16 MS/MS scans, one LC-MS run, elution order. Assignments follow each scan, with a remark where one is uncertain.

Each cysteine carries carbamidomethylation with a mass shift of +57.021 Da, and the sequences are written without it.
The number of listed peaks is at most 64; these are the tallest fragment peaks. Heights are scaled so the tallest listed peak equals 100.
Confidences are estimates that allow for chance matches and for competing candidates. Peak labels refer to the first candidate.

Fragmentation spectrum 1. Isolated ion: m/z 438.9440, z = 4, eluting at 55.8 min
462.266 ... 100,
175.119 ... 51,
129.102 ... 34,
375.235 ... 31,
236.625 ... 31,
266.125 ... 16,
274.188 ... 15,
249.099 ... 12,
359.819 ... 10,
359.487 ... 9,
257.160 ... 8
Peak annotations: 175.119 -> y1 +R | 274.188 -> y2 +V | 375.235 -> y3 +T | 462.266 -> y4 +S | 266.125 -> b2 +HQ | 257.160 -> y2-NH3 | 249.099 -> b2-NH3
Proposed peptides:
* HQPHS(ph)RTS(ph)TVSTVR	speculative
* HQPHSRTS(ph)T(ph)VSTVR	speculative
* HQPHS(ph)RTST(ph)VSTVR	speculative
* HQPHSRT(ph)S(ph)TVSTVR	speculative
Positional isomers that this scan does not fully resolve.

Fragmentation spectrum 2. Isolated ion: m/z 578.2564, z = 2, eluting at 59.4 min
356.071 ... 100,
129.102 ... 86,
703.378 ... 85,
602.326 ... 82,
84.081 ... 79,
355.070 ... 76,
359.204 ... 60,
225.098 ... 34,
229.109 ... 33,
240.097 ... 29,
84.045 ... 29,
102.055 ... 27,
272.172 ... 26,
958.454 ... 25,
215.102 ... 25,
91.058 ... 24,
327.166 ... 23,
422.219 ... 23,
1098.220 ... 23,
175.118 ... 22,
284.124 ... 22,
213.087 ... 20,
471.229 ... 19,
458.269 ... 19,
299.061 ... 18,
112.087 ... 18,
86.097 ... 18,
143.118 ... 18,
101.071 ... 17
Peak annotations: 175.118 -> y1 +R | 272.172 -> y2 +P | 359.204 -> y3 +S | 458.269 -> y4 +V | 602.326 -> y6 +GS | 703.378 -> y7 +T | 215.102 -> b2 +VD | 422.219 -> y9-H3PO4 2+ | 958.454 -> y10-H3PO4 | 284.124 -> b3-H3PO4 | 112.087 -> imm R-NH3
Proposed peptides:
* VDS(ph)ATGSVSPR	firm
Elemental formula: C43H75N14O21P
Calculated mass: 1154.4969 Da
Backbone bonds with an ion: 7 of 10
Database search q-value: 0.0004

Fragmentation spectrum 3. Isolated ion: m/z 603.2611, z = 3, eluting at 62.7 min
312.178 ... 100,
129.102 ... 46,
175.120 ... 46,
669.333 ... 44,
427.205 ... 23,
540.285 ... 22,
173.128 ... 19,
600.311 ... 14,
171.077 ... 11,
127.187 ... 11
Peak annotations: 175.120 -> y1 +R | 312.178 -> y2 +H | 427.205 -> y3 +D | 540.285 -> y4 +I | 669.333 -> y5 +E | 600.311 -> b5
Proposed peptides:
* QRDSIEDS(ph)QEIDHR	fair
* QRDS(ph)IEDSQEIDHR	speculative
Positional isomers that this scan does not fully resolve.

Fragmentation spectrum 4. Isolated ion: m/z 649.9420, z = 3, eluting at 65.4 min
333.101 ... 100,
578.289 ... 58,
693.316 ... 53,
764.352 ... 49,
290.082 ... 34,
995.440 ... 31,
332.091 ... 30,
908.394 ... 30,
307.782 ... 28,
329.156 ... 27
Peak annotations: 578.289 -> y6 | 693.316 -> y7 +D | 764.352 -> y8 +A | 995.440 -> y11 +SGS
Proposed peptides:
* QTVS(ph)PQMTSGSADGASSTR	fair
* QT(ph)VSPQMTSGSADGASSTR	speculative
* QTVSPQMT(ph)SGSADGASSTR	speculative
Positional isomers that this scan does not fully resolve.

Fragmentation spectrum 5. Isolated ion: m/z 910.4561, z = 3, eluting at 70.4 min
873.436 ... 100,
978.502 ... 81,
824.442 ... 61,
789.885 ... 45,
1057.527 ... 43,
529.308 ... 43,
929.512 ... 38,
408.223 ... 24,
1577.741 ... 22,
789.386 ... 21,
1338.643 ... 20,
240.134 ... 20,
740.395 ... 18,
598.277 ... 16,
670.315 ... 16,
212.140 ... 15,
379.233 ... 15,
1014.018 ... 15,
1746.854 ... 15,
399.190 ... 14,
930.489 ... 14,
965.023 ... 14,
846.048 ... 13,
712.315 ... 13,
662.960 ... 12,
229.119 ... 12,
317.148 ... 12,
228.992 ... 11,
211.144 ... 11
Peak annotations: 529.308 -> y4 | 1338.643 -> y11 | 1577.741 -> y14 +PAA | 789.386 -> y14 2+ | 873.436 -> y16 2+ +PA | 978.502 -> y18 2+ +PI | 1014.018 -> y19 2+ +A | 1057.527 -> y20 2+ +S | 229.119 -> b2 +VE | 740.395 -> y14-H3PO4 2+ | 824.442 -> y16-H3PO4 2+ | 929.512 -> y18-H3PO4 2+ | 399.190 -> b4-H2O | 598.277 -> b6-H2O | 965.023 -> b20-H2O 2+ | 211.144 -> int PI | 240.134 -> int APA | 379.233 -> int APIP | 408.223 -> int PAPAA
Proposed peptides:
* VESTQASAPIPAPAAPTTQKSS(ph)PKER	fair
* VESTQASAPIPAPAAPTTQKS(ph)SPKER	speculative
Positional isomers that this scan does not fully resolve.

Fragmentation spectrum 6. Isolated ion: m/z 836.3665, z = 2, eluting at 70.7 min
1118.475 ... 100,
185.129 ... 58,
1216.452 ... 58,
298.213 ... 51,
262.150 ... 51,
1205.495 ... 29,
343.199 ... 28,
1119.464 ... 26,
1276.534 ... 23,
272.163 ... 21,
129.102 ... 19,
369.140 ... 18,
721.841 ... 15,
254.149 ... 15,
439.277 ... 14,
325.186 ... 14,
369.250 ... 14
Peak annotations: 262.150 -> y2 +SR | 1216.452 -> y11 | 185.129 -> b2 +LA | 298.213 -> b3 +I | 369.250 -> b4 +A | 1118.475 -> y11-H3PO4 | 1276.534 -> y13-H3PO4 | 254.149 -> int IAS-H2O | 272.163 -> int IAS | 343.199 -> int AIAS
Proposed peptides:
* LAIASPSGSSQS(ph)EDSR	speculative
* LAIASPSGSS(ph)QSEDSR	speculative
* LAIASPSGS(ph)SQSEDSR	speculative
* LAIASPS(ph)GSSQSEDSR	speculative
Positional isomers that this scan does not fully resolve.

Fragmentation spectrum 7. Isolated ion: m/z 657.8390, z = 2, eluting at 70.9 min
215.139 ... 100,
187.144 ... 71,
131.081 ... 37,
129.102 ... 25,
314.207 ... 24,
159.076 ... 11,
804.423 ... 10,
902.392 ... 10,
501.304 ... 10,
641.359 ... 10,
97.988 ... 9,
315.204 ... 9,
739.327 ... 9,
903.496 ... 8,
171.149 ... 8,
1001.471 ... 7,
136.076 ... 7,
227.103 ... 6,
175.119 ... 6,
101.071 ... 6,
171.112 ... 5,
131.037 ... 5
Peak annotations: 501.304 -> y4 | 902.392 -> y7 +YGT(ph) | 1001.471 -> y8 +V | 215.139 -> b2 +TL | 314.207 -> b3 +V | 129.102 -> y1-H2O | 641.359 -> y6-H3PO4 | 804.423 -> y7-H3PO4 | 903.496 -> y8-H3PO4 | 187.144 -> a2 | 227.103 -> int PE | 136.076 -> imm Y
Proposed peptides:
* TLVVYGT(ph)PEKK	firm
Elemental formula: C57H96N13O20P
Calculated mass: 1313.6632 Da
Backbone bonds with an ion: 4 of 10
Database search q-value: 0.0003

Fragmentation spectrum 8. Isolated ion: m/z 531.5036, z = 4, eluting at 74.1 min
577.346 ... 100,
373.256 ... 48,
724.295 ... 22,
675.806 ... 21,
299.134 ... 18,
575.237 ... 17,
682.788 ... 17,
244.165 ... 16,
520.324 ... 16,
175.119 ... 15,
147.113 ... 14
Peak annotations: 175.119 -> y1 +R | 373.256 -> y3 +VV | 520.324 -> y4 +F | 577.346 -> y5 +G | 575.237 -> b10 2+ | 724.295 -> b13 2+ +PSN | 299.134 -> int PSN
Proposed peptides:
* SKKDS(ph)GEHAEPSNVGFVVR	tentative
* S(ph)KKDSGEHAEPSNVGFVVR	speculative
* SKKDSGEHAEPS(ph)NVGFVVR	speculative
Positional isomers that this scan does not fully resolve.

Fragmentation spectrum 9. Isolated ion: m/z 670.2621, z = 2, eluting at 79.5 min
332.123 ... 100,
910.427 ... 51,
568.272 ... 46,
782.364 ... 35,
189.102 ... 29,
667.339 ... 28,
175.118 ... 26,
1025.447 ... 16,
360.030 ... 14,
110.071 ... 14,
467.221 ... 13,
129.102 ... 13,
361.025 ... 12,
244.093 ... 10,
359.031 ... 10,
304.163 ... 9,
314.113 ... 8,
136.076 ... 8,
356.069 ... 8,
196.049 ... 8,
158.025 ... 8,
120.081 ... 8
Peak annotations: 175.118 -> y1 +R | 304.163 -> y2 +E | 467.221 -> y3 +Y | 568.272 -> y4 +T | 667.339 -> y5 +V | 782.364 -> y6 +D | 910.427 -> y7 +Q | 1025.447 -> y8 +D | 332.123 -> b3-H3PO4 | 244.093 -> int DQ | 120.081 -> imm F | 136.076 -> imm Y
Proposed peptides:
* S(ph)FDQDVTYER	firm
Elemental formula: C54H79N14O24P
Calculated mass: 1338.5129 Da
Backbone bonds with an ion: 8 of 9
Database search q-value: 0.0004

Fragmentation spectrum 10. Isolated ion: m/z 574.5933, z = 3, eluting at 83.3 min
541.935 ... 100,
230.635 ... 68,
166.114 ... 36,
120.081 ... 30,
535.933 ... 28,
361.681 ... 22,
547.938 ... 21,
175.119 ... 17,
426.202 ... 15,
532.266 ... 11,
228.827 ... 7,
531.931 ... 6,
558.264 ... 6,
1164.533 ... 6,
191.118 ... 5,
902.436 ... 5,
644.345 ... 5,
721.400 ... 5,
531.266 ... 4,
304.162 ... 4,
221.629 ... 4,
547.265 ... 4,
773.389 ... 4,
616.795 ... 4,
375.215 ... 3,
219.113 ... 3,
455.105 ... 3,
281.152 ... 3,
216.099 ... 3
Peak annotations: 175.119 -> y1 +R | 166.114 -> y2 2+ +R | 230.635 -> y3 2+ +E | 361.681 -> y5 2+ +FD | 426.202 -> y6 2+ +E | 547.265 -> y8 2+ +LE | 219.113 -> b2 +AF | 375.215 -> b3 +R | 221.629 -> y3-H2O 2+ | 558.264 -> y4-NH3 | 531.266 -> b5-H3PO4 | 644.345 -> b6-H3PO4 | 773.389 -> b7-H3PO4 | 902.436 -> b8-H3PO4 | 1164.533 -> b10-H3PO4 | 191.118 -> a2 | 541.935 -> precursor-H3PO4 3+ | 120.081 -> imm F
Proposed peptides:
* AFRSS(ph)LEEFDERR	tentative
* AFRS(ph)SLEEFDERR	speculative
Positional isomers that this scan does not fully resolve.

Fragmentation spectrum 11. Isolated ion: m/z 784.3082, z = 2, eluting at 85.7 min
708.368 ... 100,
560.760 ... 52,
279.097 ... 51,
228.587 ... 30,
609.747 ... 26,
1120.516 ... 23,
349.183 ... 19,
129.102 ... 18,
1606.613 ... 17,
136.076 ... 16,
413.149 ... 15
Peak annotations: 349.183 -> y3 +SSR | 708.368 -> y6 +PYV | 609.747 -> y10 2+ | 279.097 -> b2 +YD | 1120.516 -> y10-H3PO4 | 560.760 -> y10-H3PO4 2+ | 136.076 -> imm Y
Proposed peptides:
* YDAPMS(ph)DPYVSSR	good
Elemental formula: C64H95N16O26PS
Calculated mass: 1566.6062 Da
Backbone bonds with an ion: 4 of 12
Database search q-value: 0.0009

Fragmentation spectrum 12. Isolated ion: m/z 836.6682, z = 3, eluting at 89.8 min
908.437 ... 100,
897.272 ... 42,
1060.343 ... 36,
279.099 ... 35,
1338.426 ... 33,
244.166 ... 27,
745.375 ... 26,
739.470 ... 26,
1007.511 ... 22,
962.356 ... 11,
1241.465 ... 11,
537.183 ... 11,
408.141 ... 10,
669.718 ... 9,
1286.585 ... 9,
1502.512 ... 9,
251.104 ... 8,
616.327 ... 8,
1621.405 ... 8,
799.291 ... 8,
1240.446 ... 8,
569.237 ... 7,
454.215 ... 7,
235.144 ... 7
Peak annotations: 244.166 -> y2 +PK | 616.327 -> y5 +DEK | 745.375 -> y6 +E | 908.437 -> y7 +Y | 1007.511 -> y8 +V | 897.272 -> b7 | 1060.343 -> b8 +Y | 1338.426 -> b10 +YD | 669.718 -> b10 2+ | 454.215 -> b4-H3PO4 | 569.237 -> b5-H3PO4 | 799.291 -> b7-H3PO4 | 962.356 -> b8-H3PO4 | 1240.446 -> b10-H3PO4 | 251.104 -> int DY-CO | 279.099 -> int DY | 408.141 -> int YED | 537.183 -> int YEDE
Proposed peptides:
* NRNS(ph)DDDYYDYVYEDEKPK	firm
Elemental formula: C105H147N26O44P
Calculated mass: 2506.9802 Da
Backbone bonds with an ion: 8 of 18
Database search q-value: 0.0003

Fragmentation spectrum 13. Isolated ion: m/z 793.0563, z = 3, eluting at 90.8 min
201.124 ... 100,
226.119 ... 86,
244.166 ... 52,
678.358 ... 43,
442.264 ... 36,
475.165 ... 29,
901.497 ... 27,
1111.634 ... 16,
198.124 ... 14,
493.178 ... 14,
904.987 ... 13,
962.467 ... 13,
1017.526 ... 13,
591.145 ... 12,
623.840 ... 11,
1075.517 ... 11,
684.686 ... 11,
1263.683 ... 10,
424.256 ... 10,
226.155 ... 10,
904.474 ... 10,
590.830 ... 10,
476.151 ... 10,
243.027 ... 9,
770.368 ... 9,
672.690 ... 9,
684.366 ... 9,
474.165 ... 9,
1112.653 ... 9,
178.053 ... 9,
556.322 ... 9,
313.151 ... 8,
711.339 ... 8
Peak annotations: 244.166 -> y2 +PK | 442.264 -> y4 +PT | 901.497 -> y8 | 1111.634 -> y10 +PI | 556.322 -> y10 2+ | 962.467 -> y18 2+ | 226.155 -> y2-H2O | 424.256 -> y4-H2O | 590.830 -> y11-H3PO4 2+ | 201.124 -> a2 | 198.124 -> int PQ-CO | 226.119 -> int PQ | 313.151 -> int PQS
Proposed peptides:
* DIPQSSADALTS(ph)PITTKEPTPK	good
Elemental formula: C99H166N25O40P
Calculated mass: 2376.1462 Da
Backbone bonds with an ion: 5 of 21

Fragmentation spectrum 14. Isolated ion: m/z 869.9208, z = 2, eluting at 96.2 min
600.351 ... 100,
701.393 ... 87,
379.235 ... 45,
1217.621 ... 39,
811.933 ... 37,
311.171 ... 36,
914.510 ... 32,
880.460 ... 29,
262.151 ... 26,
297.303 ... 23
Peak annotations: 262.151 -> y2 +SR | 600.351 -> y5 +PQI | 701.393 -> y6 +T | 914.510 -> y8 +NV | 1217.621 -> y11 +SDT | 311.171 -> b3-H3PO4
Proposed peptides:
* QLS(ph)LSDTNVTPQISR	good
Elemental formula: C69H120N21O29P
Calculated mass: 1737.8298 Da
Backbone bonds with an ion: 5 of 14
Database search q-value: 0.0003

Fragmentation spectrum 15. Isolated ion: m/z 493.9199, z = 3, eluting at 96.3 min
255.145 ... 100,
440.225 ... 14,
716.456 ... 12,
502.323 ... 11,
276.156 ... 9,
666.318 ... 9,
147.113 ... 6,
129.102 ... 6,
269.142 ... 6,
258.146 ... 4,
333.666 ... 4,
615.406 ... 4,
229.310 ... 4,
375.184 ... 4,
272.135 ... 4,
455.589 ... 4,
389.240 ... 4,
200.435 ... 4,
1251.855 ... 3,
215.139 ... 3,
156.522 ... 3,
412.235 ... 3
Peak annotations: 147.113 -> y1 +K | 276.156 -> y2 +E | 389.240 -> y3 +I | 502.323 -> y4 +L | 615.406 -> y5 +L | 716.456 -> y6 +T | 272.135 -> b2 +RD | 129.102 -> y1-H2O | 258.146 -> y2-H2O | 440.225 -> b4-H3PO4 | 269.142 -> b5-H3PO4 2+ | 666.318 -> b6-H3PO4 | 333.666 -> b6-H3PO4 2+
Proposed peptides:
* RDVS(ph)PETLLIEK	firm
Elemental formula: C61H107N16O24P
Calculated mass: 1478.7382 Da
Backbone bonds with an ion: 7 of 11
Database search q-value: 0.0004

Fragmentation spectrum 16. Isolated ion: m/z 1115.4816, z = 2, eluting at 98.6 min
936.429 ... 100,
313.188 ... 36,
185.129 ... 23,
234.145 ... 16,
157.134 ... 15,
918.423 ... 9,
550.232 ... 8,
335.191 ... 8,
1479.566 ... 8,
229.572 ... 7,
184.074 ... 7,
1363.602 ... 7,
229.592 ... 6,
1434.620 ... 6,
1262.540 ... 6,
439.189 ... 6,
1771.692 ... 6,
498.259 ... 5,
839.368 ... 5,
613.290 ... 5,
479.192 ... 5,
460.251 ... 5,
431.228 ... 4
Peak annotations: 234.145 -> y2 +SK | 335.191 -> y3 +T | 498.259 -> y4 +Y | 613.290 -> y5 +D | 839.368 -> y7 +PE | 936.429 -> y8 +P | 1479.566 -> y13 | 185.129 -> b2 +AL | 313.188 -> b3 +Q | 460.251 -> b4 +F | 918.423 -> y8-H2O | 157.134 -> a2
Proposed peptides:
* ALQFGYATSSTS(ph)PPEDYTSK	tentative
* ALQFGYATSS(ph)TSPPEDYTSK	speculative
* ALQFGYATS(ph)STSPPEDYTSK	speculative
* ALQFGYAT(ph)SSTSPPEDYTSK	speculative
Positional isomers that this scan does not fully resolve.

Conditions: Derived from Caenorhabditis elegans. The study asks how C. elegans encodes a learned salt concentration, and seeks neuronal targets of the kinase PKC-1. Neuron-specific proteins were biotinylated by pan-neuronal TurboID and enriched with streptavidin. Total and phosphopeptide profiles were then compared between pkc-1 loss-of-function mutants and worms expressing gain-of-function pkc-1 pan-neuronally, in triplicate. Peptides were generated by digestion with trypsin. Instrument and fragmentation method: Q Exactive HF, HCD.